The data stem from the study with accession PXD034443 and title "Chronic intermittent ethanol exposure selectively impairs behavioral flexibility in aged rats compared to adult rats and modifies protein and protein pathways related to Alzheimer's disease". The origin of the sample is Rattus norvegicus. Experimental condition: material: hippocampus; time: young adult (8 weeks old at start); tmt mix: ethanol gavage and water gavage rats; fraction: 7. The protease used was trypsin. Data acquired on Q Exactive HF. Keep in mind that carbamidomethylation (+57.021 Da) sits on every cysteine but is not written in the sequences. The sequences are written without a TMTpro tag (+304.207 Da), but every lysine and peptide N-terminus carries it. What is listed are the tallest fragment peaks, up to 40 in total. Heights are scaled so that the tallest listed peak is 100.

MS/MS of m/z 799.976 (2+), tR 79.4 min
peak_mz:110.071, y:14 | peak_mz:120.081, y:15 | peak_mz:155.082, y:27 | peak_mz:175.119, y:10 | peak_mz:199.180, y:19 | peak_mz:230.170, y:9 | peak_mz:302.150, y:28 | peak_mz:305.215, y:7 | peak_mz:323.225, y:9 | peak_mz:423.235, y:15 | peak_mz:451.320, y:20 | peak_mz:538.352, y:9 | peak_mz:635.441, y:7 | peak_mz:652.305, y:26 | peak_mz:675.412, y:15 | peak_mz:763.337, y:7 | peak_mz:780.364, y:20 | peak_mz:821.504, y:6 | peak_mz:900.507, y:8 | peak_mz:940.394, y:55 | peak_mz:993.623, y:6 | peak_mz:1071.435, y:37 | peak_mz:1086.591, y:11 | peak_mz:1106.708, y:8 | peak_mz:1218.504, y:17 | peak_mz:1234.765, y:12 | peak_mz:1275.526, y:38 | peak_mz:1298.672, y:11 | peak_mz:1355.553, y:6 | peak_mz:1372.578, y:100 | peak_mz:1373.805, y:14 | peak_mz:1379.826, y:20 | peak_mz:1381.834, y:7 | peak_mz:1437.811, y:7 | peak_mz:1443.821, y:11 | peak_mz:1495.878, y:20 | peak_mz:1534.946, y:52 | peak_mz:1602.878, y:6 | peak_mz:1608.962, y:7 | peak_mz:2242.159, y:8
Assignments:
451.320	y(1)
900.507	b(6)-CH4SO
305.215	tag ion
635.441	y(3)
821.504	y(5)
Assignment: M[Oxidation]NVLADALK [60%]; or M[Oxidation]NIERALK [30%]
Precursor neutral mass: 1597.937 Da